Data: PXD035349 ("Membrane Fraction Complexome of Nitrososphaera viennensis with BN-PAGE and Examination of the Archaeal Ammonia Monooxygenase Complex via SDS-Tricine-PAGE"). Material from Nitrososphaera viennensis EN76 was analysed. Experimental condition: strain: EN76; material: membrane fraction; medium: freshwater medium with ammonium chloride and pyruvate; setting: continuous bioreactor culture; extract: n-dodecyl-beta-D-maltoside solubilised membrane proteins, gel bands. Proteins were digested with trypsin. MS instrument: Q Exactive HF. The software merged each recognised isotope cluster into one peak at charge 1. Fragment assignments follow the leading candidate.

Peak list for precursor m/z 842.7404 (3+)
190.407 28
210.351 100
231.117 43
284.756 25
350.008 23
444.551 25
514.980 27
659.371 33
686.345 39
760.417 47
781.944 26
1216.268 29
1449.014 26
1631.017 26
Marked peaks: 659.371: y6 | 760.417: y7 +T | 231.117: b2 +VM
Proposed peptide: VMITDTAM(+15.99)QGGSTQDTITVNVEAK, probability 0.60; or something unlisted, probability 0.40
Measured neutral mass: 2525.199 Da